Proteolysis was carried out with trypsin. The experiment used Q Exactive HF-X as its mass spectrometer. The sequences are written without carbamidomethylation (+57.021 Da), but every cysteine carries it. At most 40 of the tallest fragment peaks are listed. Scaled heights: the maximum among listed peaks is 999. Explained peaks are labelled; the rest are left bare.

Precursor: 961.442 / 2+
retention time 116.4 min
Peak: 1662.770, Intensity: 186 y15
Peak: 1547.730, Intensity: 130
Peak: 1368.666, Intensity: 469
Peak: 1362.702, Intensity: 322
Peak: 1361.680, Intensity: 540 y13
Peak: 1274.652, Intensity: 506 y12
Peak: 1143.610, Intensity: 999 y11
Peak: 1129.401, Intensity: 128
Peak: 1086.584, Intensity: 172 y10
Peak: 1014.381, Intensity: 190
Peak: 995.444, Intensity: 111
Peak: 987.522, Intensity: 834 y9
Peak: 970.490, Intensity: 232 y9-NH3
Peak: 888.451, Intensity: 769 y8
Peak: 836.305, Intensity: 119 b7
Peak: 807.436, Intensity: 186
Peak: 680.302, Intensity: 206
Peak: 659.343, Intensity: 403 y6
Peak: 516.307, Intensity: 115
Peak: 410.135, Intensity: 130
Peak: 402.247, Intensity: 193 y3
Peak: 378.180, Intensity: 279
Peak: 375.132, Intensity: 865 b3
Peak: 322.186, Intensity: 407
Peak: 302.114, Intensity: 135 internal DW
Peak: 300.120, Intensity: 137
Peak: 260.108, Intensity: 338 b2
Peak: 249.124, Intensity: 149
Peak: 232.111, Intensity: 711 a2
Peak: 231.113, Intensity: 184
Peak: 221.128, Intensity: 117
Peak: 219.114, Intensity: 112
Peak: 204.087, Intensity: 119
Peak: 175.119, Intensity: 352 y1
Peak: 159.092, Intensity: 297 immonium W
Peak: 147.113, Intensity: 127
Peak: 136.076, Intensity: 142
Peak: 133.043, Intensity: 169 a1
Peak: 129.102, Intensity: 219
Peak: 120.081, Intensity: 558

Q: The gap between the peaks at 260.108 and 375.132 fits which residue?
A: It works out to 115.024, which fits aspartate (D) (residue mass 115.027).

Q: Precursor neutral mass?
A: Using (m/z − 1.00728) × 2, the mass is 1920.869 Da.

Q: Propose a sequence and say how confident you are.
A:
* CVDWSMGVVTQGAENLR [90%]

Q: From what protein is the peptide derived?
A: Staphylococcal nuclease domain-containing protein 1 (DPMN_051193, A0A9D4CJC2, Dreissena polymorpha), residues 292 to 308.

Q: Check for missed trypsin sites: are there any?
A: Missed sites: 0.